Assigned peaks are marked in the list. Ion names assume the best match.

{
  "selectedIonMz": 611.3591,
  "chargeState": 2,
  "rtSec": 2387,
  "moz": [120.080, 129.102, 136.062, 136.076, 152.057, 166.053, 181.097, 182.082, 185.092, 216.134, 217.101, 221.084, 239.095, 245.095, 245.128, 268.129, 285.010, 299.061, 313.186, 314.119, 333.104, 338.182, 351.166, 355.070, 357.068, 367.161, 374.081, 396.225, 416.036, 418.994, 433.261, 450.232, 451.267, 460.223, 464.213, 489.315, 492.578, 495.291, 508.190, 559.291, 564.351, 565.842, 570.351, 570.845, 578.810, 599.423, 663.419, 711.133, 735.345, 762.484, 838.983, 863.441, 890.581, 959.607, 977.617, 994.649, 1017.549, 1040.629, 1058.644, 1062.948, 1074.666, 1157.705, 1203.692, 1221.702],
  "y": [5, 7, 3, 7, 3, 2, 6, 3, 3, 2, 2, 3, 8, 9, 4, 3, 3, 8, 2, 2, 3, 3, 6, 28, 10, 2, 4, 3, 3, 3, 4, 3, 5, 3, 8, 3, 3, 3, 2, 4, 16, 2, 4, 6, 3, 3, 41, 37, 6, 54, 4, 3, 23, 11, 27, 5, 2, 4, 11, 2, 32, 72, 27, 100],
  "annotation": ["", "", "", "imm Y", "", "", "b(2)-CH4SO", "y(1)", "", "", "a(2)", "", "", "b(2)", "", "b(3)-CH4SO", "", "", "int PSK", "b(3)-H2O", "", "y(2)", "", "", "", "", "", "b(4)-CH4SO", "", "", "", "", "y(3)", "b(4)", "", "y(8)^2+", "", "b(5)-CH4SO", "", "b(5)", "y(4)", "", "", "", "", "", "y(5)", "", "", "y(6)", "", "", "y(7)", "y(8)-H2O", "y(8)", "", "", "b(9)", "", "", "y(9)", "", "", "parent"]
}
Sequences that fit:
1. M[+15.9949]PSKVVILRY (firm, 99%)
Formula: C56H96N14O14S
Calculated mass: 1220.6951 Da
Precursor error: +7.0 ppm
Backbone bonds with an ion: 9 of 9
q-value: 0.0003
From protein: Citron Rho-interacting kinase (CIT, O14578)
Location: 1706-1715
Protein's organism: Homo sapiens
Measured neutral mass: 1220.704 Da
Order taken from the database: none

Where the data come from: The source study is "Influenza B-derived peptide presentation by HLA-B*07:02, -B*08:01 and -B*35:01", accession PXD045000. Species sampled: Homo sapiens. Sample details: strain: C1R.B*35:01; material: B-lymphoblastoid cells; genotype: transfected with HLA-B*35:01; treatment: uninfected; extract: HLA class I peptides immunopurified with W6/32 antibody; fraction: pool 1. Enzyme field: none; sample not digested. What were the spectra measured on? Q Exactive.